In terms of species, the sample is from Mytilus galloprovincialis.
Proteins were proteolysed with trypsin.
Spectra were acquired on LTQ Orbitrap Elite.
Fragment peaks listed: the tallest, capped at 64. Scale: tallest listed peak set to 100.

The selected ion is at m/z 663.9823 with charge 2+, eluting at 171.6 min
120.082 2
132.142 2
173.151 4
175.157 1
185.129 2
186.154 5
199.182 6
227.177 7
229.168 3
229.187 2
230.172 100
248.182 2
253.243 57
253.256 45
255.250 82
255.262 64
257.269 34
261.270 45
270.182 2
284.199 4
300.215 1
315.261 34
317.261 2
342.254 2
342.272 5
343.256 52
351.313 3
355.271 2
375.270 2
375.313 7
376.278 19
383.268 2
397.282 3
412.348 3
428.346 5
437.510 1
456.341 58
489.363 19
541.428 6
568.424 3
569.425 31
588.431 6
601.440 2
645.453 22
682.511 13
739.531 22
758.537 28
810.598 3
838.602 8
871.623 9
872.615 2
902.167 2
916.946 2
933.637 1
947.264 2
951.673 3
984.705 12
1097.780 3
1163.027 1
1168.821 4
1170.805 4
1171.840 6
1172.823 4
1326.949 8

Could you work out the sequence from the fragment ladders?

For the precursor at m/z 663.9823 in charge state 2+, the neutral mass is 1325.950 Da.

y ladder, starting at 19.018 for water plus a proton, read from the C-terminus:
y1 376.278: +357.260 = K(+229.16)
y2 489.363: +113.085 = L/I
y3 588.431: +99.068 = V
y4 645.453: +57.022 = G
y5 758.537: +113.084 = L/I
y6 871.623: +113.086 = L/I
y7 984.705: +113.082 = L/I
From the final y ion to the whole peptide (MH+): 342.25 = L/I with the terminal +229.16

With a proton (1.007) as the starting point, the b ladder from the N-terminus reads:
b1 343.256: +342.249 = L/I with the terminal +229.16
b2 456.341: +113.085 = L/I
b3 569.425: +113.084 = L/I
b4 682.511: +113.086 = L/I
b5 739.531: +57.020 = G
b6 838.602: +99.071 = V
Difference between MH+ less water and the last b ion: 470.34 = a gap, perhaps K(+229.16) + L/I

Match: (tmt)-ILILGVLK(tmt), calculated mass 1325.942 Da. The ladders do not distinguish L from I.

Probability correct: 99%
Peak labels: 376.278 [y1], 489.363 [y2], 588.431 [y3], 645.453 [y4], 758.537 [y5], 871.623 [y6], 984.705 [y7], 343.256 [b1], 456.341 [b2], 569.425 [b3], 682.511 [b4], 739.531 [b5], 838.602 [b6], 315.261 [a1], 428.346 [a2], 541.428 [a3], 1326.949 [p], 270.182 [internal LGV], 284.199 [internal ILG], 383.268 [internal ILGV], 397.282 [internal LILG], 230.172 [cleaved tag]